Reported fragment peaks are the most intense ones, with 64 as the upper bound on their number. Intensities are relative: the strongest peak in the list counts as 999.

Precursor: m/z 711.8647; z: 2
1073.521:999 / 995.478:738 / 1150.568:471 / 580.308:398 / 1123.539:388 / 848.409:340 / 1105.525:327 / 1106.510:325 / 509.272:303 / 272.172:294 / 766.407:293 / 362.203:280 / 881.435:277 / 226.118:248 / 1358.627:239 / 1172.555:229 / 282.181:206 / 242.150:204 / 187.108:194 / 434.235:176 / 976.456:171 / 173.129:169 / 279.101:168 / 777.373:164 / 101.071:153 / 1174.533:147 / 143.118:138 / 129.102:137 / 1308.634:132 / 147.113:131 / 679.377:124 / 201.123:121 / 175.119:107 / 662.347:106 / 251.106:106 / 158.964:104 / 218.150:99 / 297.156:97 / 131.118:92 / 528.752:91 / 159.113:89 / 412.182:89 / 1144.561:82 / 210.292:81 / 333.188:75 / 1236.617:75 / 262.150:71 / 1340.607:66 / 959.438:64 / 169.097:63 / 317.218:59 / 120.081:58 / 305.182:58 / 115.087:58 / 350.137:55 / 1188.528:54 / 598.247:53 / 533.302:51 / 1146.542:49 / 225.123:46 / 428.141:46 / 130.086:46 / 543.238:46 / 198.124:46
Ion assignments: y1 +K 147.11, y2 +A 218.15, y3 +S 305.18, y4 +G 362.20, y5 +F 509.27, y6 +A 580.31, y7 +V 679.38, y8 +S 766.41, y9 +D 881.44, y10 +N 995.48, y11 +Q 1123.54, y12 +I 1236.62, b2 +VS 187.11, y1-H2O 129.10, y1-NH3 130.09, y2-NH3 201.12, y7-NH3 662.35, y11-H2O 1105.53, y11-NH3 1106.51, b2-H2O 169.10, b3-H2O 282.18, a2 159.11, int(IQ) 242.15, imm. Q 101.07, imm. F 120.08
Assignment: VSIQNDSVAFGSAK [secure]
Elemental formula: C61H99N17O22 | Intensity explained: 47% | Cleavages seen: 12 of 13 | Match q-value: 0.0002 | Precursor neutral mass: 1421.715 Da | Residues the ladder does not order: V1-S2

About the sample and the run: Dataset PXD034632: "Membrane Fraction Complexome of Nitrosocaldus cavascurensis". The sample analysed here came from Candidatus Nitrosocaldus cavascurensis. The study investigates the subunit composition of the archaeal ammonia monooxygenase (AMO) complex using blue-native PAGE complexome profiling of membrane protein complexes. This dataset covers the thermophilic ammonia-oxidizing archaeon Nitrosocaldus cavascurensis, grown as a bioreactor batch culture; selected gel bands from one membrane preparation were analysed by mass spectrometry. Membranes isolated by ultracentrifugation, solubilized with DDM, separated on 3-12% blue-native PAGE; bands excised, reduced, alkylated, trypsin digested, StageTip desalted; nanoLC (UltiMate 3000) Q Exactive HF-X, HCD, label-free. The sample: material: cell membrane fraction; medium: freshwater medium with 1 mM ammonium chloride and 1 mM pyruvate; setting: bioreactor batch culture at 68 °C, pH 7.0; extract: n-dodecyl-beta-D-maltoside solubilized membrane proteins, blue-native PAGE gel bands. Proteins were subjected to digestion with trypsin. Peaks come from MaxQuant's processed lists, in which most multiply charged fragments are given as 1+.